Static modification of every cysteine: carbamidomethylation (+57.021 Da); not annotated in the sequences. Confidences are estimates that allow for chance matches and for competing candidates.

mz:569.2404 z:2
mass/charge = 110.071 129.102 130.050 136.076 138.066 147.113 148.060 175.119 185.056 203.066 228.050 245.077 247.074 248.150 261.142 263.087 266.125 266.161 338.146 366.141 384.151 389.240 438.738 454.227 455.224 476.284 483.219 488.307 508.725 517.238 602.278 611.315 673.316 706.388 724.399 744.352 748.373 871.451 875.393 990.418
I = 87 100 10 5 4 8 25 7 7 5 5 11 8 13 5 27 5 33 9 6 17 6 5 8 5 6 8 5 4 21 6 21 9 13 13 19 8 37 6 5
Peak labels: 148.060 (y1 +E); 263.087 (y2 +D); 602.278 (b5); 673.316 (b6 +A); 744.352 (b7 +A); 875.393 (b8 +M); 990.418 (b9 +D); 130.050 (y1-H2O); 245.077 (y2-H2O); 455.224 (b4-H2O)
First choice: KTDQEAAMDE
Probability: 0.99
Molecular formula: C44H72N12O21S | Monoisotopic mass: 1136.4656 Da | Error: +0.6 ppm | Explained intensity: 20% | Bond coverage: 5 of 9 | Measured neutral mass: 1136.466 Da | Cleavage: one end was not made by the enzyme | Residues the ladder does not order: K1-E5

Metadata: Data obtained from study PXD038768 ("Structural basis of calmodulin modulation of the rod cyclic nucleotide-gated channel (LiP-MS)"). Species: Bos taurus. Recorded for this sample: material: rod outer segment membranes. Proteolysis: trypsin. The instrument in this experiment was Orbitrap Exploris 480; ions were fragmented by HCD.